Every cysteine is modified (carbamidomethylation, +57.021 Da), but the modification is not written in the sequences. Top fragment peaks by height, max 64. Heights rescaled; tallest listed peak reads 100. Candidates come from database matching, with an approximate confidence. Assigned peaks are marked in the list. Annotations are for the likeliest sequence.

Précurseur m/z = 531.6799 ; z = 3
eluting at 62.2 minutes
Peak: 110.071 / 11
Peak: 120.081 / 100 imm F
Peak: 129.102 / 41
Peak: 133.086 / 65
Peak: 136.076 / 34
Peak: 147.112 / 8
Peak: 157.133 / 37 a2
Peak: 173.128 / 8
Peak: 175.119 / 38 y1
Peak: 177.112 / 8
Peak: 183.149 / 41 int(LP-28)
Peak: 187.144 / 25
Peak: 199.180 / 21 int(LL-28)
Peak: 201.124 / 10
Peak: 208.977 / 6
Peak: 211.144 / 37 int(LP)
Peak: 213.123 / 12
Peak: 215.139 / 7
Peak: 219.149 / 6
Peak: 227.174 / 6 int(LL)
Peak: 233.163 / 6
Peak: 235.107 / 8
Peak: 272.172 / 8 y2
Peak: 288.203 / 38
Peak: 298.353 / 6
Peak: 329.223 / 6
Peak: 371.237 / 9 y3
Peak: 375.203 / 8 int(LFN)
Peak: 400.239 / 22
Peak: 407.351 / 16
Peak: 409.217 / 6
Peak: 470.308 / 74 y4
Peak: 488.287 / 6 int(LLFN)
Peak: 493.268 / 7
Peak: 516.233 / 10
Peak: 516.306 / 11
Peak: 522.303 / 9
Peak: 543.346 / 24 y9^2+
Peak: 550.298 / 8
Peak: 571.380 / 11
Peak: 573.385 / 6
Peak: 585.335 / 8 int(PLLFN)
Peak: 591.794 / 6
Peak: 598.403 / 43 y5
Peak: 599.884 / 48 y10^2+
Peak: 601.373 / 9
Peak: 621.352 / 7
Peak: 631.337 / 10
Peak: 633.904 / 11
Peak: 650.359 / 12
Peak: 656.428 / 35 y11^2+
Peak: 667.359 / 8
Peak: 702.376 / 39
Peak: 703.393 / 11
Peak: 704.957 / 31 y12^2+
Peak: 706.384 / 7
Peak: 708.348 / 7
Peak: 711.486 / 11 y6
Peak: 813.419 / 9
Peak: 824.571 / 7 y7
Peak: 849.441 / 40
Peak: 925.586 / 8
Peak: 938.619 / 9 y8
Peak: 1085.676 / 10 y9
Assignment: ALPLLFNLIKVVPR - 99%
Modifications: none
Precursor mass error: +0.1 ppm
Bond coverage: 12 of 13
Source protein: NLR family member X1 (NLRX1, Q86UT6)
Precursor neutral mass: 1592.018 Da
Stretches of unproven order: A1-L2

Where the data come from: The biological source of the sample is Homo sapiens. The digestion used trypsin. Fragmentation = HCD.